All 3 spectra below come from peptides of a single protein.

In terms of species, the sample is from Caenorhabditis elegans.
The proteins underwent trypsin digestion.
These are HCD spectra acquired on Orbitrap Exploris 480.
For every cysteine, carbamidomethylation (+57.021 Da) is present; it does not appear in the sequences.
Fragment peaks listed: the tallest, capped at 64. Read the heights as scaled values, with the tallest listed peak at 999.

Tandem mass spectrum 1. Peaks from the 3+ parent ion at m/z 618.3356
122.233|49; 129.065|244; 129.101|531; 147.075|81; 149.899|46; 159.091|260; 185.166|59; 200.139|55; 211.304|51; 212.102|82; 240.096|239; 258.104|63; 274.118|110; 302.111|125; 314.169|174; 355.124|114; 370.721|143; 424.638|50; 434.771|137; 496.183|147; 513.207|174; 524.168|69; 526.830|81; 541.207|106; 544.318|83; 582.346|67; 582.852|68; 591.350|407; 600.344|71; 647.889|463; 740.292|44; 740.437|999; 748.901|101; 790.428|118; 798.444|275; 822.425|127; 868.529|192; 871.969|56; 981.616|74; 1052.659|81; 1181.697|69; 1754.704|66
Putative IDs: {"EQDWIEAIKPVIQQR": "near certain, 99%"}
Marked peaks:
159.09: Imm-W
240.10: b2-H2O
258.10: b2
274.12: int. DW-CO
302.11: int. DW
314.17: int. IEA
355.12: b3-H2O
370.72: y6²⁺
434.77: y7²⁺
526.83: y9²⁺
541.21: b4-H2O
544.32: y4
582.35: y10-H2O²⁺
582.85: y10-H2O²⁺ 13C
591.35: y10²⁺
647.89: y11²⁺
740.44: y6
798.44: y13²⁺
868.53: y7
981.62: y8
1052.66: y9
1181.70: y10

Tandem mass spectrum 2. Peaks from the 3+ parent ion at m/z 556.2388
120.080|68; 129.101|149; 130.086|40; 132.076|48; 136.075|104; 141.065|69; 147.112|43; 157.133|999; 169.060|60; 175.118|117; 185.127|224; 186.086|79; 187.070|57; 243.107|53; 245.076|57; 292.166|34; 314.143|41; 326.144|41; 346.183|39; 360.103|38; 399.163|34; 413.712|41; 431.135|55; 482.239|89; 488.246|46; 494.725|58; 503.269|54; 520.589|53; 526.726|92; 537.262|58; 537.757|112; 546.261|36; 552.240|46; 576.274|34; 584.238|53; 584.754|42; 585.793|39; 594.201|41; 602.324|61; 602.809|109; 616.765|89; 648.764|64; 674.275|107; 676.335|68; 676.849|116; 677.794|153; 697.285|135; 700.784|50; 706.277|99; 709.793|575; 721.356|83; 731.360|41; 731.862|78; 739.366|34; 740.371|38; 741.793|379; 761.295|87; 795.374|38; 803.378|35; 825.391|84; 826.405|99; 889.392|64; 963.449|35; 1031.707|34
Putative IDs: {"AIADEDYKM[Oxidation]EM[Oxidation]YR": "near certain, 99%"}
Marked peaks:
136.08: Imm-Y
157.13: a2
175.12: y1
185.13: b2
243.11: y3²⁺
360.10: int. DED
431.14: int. ADED
494.73: y7-CH4SO²⁺
526.73: y7²⁺
552.24: y8-CH4SO²⁺
584.24: y8²⁺
616.77: y9-CH4SO²⁺
648.76: y9²⁺
674.28: y10-CH4SO²⁺
706.28: y10²⁺
709.79: y11-CH4SO²⁺
741.79: y11²⁺
761.30: y5
825.39: y6-CH4SO
889.39: y6

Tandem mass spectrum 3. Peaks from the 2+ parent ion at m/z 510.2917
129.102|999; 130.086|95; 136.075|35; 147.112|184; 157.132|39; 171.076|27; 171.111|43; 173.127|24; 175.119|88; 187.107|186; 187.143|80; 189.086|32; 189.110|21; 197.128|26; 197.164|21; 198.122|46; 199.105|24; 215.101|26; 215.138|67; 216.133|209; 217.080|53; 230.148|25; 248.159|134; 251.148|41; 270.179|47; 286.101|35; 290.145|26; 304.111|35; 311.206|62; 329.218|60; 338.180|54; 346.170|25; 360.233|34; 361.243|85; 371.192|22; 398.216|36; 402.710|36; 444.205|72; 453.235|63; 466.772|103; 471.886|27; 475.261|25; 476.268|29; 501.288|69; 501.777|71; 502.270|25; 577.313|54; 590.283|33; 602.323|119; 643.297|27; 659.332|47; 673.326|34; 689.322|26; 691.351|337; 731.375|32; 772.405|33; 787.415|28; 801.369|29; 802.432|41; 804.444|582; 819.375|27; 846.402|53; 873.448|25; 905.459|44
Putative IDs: {"SKLNTDITK": "near certain, 99%"}
Marked peaks:
129.10: y1-H2O
130.09: y1-NH3
147.11: y1
187.14: int. IT-CO
189.09: int. TD-CO
197.13: int. IT-H2O
198.12: b2-H2O
199.11: b2-NH3
215.14: int. IT
216.13: b2
217.08: int. TD
230.15: y2-H2O
248.16: y2
311.21: b3-H2O
329.22: b3
361.24: y3
444.21: int. LNTD
466.77: y8²⁺
476.27: y4
501.29: precursor-H2O²⁺
501.78: precursor-NH3²⁺
577.31: y5
659.33: b6
691.35: y6
787.42: y7-NH3
804.44: y7

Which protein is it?
Ubiquitin carboxyl-terminal hydrolase ubh-4 (ubh-4, Q09444).

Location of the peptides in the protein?
EQDWIEAIKPVIQQR (188-202), AIADEDYKMEMYR (252-264), SKLNTDITK (306-314).

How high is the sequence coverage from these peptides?
12% of the sequence (37 out of 321 residues).